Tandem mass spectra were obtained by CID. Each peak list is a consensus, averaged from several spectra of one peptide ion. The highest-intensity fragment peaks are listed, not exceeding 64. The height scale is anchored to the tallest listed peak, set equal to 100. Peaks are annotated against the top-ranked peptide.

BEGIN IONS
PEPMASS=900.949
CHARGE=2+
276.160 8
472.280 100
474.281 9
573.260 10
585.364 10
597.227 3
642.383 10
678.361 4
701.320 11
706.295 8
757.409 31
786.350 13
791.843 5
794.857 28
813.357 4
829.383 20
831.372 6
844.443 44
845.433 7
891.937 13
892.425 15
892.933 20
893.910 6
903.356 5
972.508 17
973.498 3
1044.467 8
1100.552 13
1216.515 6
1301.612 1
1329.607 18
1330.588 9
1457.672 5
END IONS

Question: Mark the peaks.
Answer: y2 at 276.160 | y4 at 472.280 | y5 at 585.364 | y6 at 642.383 | y7 at 757.409 | y8 at 844.443 | y9 at 972.508 | y10 at 1100.552 | y13 at 1457.672 | y14++ at 794.857 | b5 at 573.260 | b6 at 701.320 | b7 at 829.383 | b9 at 1044.467 | b11 at 1216.515 | b12 at 1329.607 | y14-NH3++ at 786.350 | a12 at 1301.612 | parent-H2O++ at 891.937 | parent-NH3++ at 892.425 | y8 13C at 845.433 | parent-NH3++ 13C at 892.933 | y9 13C at 973.498

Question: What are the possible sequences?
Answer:
1) IVMNDQQQSN(deam)GIPVTR - firm

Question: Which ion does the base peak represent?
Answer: You are looking at y4 at m/z 472.280, which corresponds to the last 4 residues (PVTR), charge 1+.

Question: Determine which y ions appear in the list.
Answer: y2, y4, y5, y6, y7, y8, y9, y10, y13 and y14.

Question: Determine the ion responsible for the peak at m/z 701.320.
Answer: The peak at m/z 701.320 comes from b6, that is, the first 6 residues (IVMNDQ), charge 1+.

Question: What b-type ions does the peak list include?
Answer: b5, b6, b7, b9, b11 and b12.